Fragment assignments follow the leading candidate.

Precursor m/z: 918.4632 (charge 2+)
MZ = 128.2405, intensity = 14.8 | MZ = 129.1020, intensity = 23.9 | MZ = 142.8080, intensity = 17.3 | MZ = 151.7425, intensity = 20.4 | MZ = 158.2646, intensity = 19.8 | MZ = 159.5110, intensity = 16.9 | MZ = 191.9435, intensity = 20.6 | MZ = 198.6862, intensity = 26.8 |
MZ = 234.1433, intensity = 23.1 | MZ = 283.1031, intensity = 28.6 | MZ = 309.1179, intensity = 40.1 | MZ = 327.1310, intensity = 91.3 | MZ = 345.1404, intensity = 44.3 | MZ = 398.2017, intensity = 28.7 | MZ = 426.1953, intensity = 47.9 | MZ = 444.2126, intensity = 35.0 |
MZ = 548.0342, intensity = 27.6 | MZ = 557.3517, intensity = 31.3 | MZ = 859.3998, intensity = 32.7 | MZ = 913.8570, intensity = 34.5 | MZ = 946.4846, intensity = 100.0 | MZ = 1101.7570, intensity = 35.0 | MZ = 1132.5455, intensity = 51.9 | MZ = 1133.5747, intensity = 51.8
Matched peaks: 946.4846 y9, 327.1310 b3-18, 1132.5455 y10, 426.1953 b4-18, 345.1404 b3, 444.2126 b4, 129.1020 y1-18, 234.1433 y2
Potential peptides:
1. ETNVFLWGDDQIALSK	probable, 90%
Mods: none; Molecular formula: C83H126N20O27; Monoisotopic mass: 1834.9101 Da; Explained intensity: 48%; Cleavages seen: 5 of 15; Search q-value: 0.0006; Source protein: Large ribosomal subunit protein uL10 (rplJ, Q9ZK22); Taxon: Helicobacter pylori; Order taken from the database: E1-N3, F5-L6, G8-L14, S15-K16

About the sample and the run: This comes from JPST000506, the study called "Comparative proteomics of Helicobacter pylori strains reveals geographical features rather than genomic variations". Recorded for this sample: organism: Helicobacter pylori. The sample was digested using trypsin.